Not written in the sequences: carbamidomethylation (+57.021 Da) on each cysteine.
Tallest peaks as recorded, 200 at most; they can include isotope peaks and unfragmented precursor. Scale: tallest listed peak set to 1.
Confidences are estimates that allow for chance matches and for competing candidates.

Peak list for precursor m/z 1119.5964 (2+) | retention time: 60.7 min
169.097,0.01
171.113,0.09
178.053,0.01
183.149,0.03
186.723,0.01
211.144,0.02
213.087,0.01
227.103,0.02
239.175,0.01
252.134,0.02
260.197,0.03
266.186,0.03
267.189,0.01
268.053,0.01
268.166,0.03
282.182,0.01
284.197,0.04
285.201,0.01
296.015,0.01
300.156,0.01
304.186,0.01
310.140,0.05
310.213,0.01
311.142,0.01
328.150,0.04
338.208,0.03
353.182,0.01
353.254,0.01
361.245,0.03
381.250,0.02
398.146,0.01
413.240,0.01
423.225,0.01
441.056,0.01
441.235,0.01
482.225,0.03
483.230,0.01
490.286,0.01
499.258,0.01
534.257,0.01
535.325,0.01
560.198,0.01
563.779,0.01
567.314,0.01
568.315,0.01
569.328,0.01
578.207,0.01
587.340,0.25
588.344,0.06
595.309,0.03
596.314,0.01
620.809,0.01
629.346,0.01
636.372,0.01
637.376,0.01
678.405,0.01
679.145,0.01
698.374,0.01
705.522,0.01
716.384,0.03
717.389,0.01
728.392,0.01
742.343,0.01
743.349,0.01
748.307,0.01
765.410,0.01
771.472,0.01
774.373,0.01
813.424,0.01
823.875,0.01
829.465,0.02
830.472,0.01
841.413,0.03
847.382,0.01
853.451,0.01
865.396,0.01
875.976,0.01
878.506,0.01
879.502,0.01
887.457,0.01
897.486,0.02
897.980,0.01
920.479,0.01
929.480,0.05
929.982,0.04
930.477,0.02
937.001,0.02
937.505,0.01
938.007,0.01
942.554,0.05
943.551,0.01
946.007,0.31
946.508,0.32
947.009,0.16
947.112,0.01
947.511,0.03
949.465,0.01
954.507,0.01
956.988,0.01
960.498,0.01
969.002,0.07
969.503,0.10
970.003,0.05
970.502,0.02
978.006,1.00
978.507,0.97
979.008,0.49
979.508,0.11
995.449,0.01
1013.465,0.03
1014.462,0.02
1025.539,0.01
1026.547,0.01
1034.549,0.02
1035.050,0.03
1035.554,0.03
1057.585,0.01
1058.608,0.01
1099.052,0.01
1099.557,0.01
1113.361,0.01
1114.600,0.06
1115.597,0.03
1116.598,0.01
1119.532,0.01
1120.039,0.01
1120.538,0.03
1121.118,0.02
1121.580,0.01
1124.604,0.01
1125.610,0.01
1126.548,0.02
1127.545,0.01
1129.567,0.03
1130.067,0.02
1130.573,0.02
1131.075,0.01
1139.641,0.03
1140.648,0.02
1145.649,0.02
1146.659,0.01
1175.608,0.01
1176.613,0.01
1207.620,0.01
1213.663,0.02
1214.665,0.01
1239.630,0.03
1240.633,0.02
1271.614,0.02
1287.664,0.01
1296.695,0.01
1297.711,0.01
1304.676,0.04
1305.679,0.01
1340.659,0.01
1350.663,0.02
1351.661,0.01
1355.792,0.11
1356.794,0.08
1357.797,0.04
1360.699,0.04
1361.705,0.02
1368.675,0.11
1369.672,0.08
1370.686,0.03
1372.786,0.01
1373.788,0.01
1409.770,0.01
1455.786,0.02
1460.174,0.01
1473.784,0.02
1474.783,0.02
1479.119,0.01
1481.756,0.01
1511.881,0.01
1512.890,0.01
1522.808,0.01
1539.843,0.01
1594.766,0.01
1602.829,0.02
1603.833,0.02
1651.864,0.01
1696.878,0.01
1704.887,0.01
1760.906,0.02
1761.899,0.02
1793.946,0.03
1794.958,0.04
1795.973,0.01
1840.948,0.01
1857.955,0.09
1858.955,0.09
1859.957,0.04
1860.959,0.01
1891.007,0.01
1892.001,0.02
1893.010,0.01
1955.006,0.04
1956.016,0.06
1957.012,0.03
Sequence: AVLPPGTEIM(ox)VGDLLEPETIK, probability 99%
Mods: oxidation on M10 | Precursor error: -3.7 ppm | Intensity explained: 80% | Protein match: Ycf39 protein (ycf39, P74029) | Organism: Synechocystis sp.
Labelled peaks: 171.113 [b2], 183.149 [int(LP-CO)], 211.144 [int(LP)], 227.103 [int(EP)], 252.134 [int(PPG)], 260.197 [y2], 266.186 [b3-H2O], 267.189 [b3-H2O M+1], 284.197 [b3], 285.201 [b3 M+1], 310.140 [int(PET-H2O)], 310.213 [int(VLP)], 311.142 [int(PET-H2O) M+1], 328.150 [int(PET)], 353.182 [int(PPGT)], 353.254 [a4], 361.245 [y3], 381.250 [b4], 441.235 [int(PETI)], 482.225 [int(PPGTE)], 483.230 [int(PPGTE) M+1], 490.286 [y4], 535.325 [b6], 569.328 [y5-H2O], 587.340 [y5], 588.344 [y5 M+1], 595.309 [int(PPGTEI)], 596.314 [int(PPGTEI) M+1], 636.372 [b7], 637.376 [b7 M+1], 698.374 [y6-H2O], 716.384 [y6], 717.389 [y6 M+1], 728.392 [y13-H2O++], 765.410 [b8], 829.465 [y7], 830.472 [y7 M+1], 878.506 [b9], 879.502 [b9 M+1], 897.486 [y17-CH4SO++], 897.980 [y17-CH4SO++ M+1], 920.479 [y17-H2O++], 929.480 [y17++], 929.982 [y17++ M+1], 930.477 [y17++ M+2], 942.554 [y8], 943.551 [y8 M+1], 946.007 [y18-CH4SO++], 946.508 [y18-CH4SO++ M+1], 947.009 [y18-CH4SO++ M+2], 947.511 [y18-CH4SO++ M+3], 969.002 [y18-H2O++], 969.503 [y18-H2O++ M+1], 970.003 [y18-H2O++ M+2], 970.502 [y18-H2O++ M+3], 978.006 [y18++], 978.507 [y18++ M+1], 979.008 [y18++ M+2], 979.508 [y18++ M+3], 1025.539 [b10], 1026.547 [b10 M+1], 1034.549 [y19++], 1035.050 [y19++ M+1], 1035.554 [y19++ M+2], 1057.585 [y9], 1114.600 [y10], 1115.597 [y10 M+1], 1116.598 [y10 M+2], 1124.604 [b11], 1125.610 [b11 M+1], 1213.663 [y11], 1214.665 [y11 M+1], 1360.699 [y12], 1361.705 [y12 M+1], 1455.786 [y13-H2O], 1473.784 [y13], 1474.783 [y13 M+1], 1522.808 [b15], 1602.829 [y14], 1603.833 [y14 M+1], 1651.864 [b16], 1760.906 [y16], 1761.899 [y16 M+1], 1793.946 [y17-CH4SO], 1794.958 [y17-CH4SO M+1], 1795.973 [y17-CH4SO M+2], 1857.955 [y17], 1858.955 [y17 M+1], 1859.957 [y17 M+2], 1860.959 [y17 M+3], 1891.007 [y18-CH4SO], 1892.001 [y18-CH4SO M+1], 1893.010 [y18-CH4SO M+2], 1955.006 [y18], 1956.016 [y18 M+1], 1957.012 [y18 M+2]

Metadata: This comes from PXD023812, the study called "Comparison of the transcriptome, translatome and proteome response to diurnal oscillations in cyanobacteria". Species sampled: Synechocystis sp. PCC 6803 substr. GT-I. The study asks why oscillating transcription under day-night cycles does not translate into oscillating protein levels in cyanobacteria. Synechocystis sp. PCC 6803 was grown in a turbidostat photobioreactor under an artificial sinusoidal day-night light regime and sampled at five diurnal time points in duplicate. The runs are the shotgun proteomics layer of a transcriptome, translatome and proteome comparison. Sample conditions: strain: PCC 6803 substrain GT-I; material: cells; medium: BG-11; setting: turbidostat photobioreactor, artificial day-night light regime, 7% CO2. Digestion protease: trypsin. How were the spectra acquired? On Q Exactive HF, using HCD.